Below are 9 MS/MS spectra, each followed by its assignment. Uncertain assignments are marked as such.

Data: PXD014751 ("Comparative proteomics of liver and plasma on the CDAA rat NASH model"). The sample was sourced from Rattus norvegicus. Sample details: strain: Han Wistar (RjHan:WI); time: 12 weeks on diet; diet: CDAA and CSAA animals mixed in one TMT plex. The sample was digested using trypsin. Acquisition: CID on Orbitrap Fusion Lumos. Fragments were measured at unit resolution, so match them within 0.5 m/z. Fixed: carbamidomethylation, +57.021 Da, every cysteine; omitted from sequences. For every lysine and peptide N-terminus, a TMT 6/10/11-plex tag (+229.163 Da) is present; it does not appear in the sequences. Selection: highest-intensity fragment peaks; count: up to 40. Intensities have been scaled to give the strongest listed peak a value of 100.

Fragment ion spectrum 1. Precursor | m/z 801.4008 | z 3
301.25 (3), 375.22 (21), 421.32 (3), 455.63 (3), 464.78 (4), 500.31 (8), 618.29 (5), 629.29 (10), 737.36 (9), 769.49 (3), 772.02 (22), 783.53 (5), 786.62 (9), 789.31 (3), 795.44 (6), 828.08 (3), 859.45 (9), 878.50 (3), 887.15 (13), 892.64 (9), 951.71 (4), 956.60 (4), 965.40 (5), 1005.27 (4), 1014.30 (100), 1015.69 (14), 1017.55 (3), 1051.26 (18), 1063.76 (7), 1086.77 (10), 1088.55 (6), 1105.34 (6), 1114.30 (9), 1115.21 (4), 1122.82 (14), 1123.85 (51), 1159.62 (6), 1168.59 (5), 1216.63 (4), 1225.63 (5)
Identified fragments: y3 375.22, y5 618.29, y15++ 772.02, y17++ 887.15, y18++ 951.71, y20++ 1015.69, y21++ 1051.26, b1 301.25, b4 500.31, b5 629.29, b7 859.45, b9 1017.55, b11 1159.62, b12 1216.63, b17++ 892.64, b18++ 956.60, b19++ 1014.30, b20++ 1063.76, b21++ 1114.30, y10-NH3 1168.59, y11-NH3 1225.63
What it could be: {"AAGAETESAAAGPQGREQDVTR via the M+1 peak": "99%"}

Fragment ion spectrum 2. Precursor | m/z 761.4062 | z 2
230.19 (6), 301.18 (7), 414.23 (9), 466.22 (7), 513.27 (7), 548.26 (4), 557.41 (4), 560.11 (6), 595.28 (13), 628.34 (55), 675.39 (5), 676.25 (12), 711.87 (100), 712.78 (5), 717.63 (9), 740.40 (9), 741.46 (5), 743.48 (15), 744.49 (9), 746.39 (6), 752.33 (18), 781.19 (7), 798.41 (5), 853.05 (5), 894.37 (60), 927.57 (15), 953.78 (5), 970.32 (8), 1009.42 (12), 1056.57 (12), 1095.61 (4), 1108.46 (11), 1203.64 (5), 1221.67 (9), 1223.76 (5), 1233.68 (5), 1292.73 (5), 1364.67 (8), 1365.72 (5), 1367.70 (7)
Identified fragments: y4 466.22, y5 595.28, y7 781.19, y8 894.37, y9 1009.42, y10 1108.46, y11 1221.67, b1 301.18, b2 414.23, b3 513.27, b4 628.34, b5 741.46, b6 798.41, b7 927.57, b8 1056.57, b9 1203.64, parent-H2O++ 752.33
What it could be: {"ALVDLGEEFSGR": "99%"}
Source protein: Cytochrome P450 2C11 (Cyp2c11, P08683)

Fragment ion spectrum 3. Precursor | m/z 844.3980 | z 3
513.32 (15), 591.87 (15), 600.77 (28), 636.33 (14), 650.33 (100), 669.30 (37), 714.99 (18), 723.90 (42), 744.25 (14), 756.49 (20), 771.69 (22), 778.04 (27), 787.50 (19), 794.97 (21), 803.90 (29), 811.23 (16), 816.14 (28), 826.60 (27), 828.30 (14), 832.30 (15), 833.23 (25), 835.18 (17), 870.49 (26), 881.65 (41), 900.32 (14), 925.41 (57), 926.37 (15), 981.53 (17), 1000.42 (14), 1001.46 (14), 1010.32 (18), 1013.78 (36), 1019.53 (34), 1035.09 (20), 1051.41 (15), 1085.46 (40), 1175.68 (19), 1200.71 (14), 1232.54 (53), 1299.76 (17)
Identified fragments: y8 828.30, y9 925.41, y10 1085.46, y11 1232.54, b3 513.32, b5 756.49, b6 870.49, b10 1200.71, b11 1299.76, b11++ 650.33, b12++ 723.90, b13++ 803.90, b21++ 1175.68, b12-H2O++ 714.99, b13-H2O++ 794.97, y9 isotope 926.37
What it could be: {"ALVGWNTGDGVFCPGGSISNMY": "90%"}
Source protein: Cysteine sulfinic acid decarboxylase (Csad, Q64611)

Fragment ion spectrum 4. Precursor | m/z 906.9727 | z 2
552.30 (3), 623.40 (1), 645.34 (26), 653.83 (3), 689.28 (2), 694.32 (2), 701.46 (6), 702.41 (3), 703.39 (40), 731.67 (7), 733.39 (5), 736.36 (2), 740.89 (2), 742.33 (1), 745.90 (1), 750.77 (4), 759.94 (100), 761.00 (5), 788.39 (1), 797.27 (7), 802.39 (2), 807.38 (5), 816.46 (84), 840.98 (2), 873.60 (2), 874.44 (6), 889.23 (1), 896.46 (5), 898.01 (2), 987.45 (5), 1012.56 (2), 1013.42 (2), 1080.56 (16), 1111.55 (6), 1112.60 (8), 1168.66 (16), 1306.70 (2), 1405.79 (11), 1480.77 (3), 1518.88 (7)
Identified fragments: y6 733.39, y11 1168.66, b4 645.34, b7 896.46, b9 1080.56, b11 1306.70, b12 1405.79, b13 1518.88
What it could be: {"TGPCPPGPSPEVIIY": "99%"}

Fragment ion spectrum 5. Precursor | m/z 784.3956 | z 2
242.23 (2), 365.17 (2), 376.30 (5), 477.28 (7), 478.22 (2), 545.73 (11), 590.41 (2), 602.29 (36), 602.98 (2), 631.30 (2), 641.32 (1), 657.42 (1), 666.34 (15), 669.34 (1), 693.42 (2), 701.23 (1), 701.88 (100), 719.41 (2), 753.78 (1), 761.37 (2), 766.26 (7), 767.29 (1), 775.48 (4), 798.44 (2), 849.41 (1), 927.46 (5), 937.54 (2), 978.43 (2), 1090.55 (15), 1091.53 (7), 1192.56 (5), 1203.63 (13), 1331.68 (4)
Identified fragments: y3 365.17, b3 669.34, b4 798.44, b5 927.46, b6 1090.55, b7 1203.63, b8 1331.68, parent-H2O++ 775.48, b6 isotope 1091.53
What it could be: {"YLYEEYLQAF": "90%"}
Source protein: ATP-binding cassette sub-family D member 3 (Abcd3, P16970)

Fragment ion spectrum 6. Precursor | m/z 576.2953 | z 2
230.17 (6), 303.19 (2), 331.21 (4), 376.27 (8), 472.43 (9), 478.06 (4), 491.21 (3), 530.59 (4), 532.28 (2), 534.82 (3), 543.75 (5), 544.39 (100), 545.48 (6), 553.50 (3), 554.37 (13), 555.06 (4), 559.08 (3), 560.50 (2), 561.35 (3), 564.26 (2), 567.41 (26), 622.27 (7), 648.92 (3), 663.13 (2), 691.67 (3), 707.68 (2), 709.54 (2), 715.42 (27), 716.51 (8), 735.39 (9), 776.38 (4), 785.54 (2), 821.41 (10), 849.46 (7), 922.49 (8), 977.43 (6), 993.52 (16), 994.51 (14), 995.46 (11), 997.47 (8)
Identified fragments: y6 821.41, b1 331.21, b2 491.21, b3 622.27, b4 735.39, b5 849.46, b6 977.43, parent-H2O++ 567.41
What it could be: {"TCMLNQR": "99%"}
Source protein: Sarcosine dehydrogenase, mitochondrial (Sardh, Q64380)

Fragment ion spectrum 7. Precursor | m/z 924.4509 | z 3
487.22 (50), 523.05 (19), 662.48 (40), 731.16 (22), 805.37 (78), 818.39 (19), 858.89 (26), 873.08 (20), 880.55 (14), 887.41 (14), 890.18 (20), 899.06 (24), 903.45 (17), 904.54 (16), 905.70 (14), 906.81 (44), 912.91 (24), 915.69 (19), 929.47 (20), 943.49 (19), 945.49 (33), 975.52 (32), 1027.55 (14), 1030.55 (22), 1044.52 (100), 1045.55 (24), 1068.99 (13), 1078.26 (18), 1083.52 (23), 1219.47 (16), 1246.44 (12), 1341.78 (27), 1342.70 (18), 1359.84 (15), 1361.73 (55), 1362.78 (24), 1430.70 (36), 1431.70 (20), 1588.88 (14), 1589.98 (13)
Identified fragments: y8 975.52, y10 1219.47, y12 1430.70, b6 943.49, b7 1044.52, b7++ 523.05, b10 1341.78, b14++ 899.06, b17++ 1068.99, b7-NH3 1027.55, b14-H2O++ 890.18, b7 isotope 1045.55, b10 isotope 1342.70, y12 isotope 1431.70
What it could be: {"DLEVQETPSIPNPFPELCCSPL": "60%"}

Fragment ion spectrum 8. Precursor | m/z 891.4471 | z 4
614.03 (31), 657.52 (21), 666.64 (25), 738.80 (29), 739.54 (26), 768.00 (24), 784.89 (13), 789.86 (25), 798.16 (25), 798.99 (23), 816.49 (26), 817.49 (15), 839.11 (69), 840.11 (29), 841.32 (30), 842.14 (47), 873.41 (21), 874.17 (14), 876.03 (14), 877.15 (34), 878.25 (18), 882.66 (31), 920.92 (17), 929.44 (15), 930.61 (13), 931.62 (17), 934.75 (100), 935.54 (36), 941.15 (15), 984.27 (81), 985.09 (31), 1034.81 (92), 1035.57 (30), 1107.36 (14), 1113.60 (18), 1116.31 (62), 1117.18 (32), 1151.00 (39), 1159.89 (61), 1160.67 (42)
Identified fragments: y8 931.62, y14++ 841.32, y15++ 877.15, y16++ 934.75, y17++ 984.27, y18++ 1034.81, y19++ 1116.31, y20++ 1159.89, b4 816.49, b5 929.44, b14++ 941.15, b7-H2O 1113.60, b4 isotope 817.49
What it could be: {"IFYYIDSLSYTVDAFDYDLPTGQISNRR via the M+1 peak": "90%"}
Source protein: Regucalcin (Rgn, Q03336)

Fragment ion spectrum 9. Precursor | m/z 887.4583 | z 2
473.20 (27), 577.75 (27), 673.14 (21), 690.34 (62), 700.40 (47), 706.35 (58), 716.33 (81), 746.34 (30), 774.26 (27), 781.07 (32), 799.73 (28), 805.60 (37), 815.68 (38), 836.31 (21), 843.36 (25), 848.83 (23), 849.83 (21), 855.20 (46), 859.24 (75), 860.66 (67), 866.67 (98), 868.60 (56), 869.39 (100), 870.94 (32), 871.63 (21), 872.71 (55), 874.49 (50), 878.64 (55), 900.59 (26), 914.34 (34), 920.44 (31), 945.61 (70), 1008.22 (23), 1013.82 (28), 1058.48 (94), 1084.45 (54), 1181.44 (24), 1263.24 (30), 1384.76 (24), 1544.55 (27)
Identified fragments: y6 716.33, y8 900.59, y9 1013.82, y10 1084.45, y14 1384.76, b5 690.34, b7 874.49, b8 945.61, b9 1058.48, parent-H2O++ 878.64
What it could be: {"CGGGEALAIPFEPAR": "90%"}
Source protein: UPF0598 protein C8orf82 homolog (Q642A4)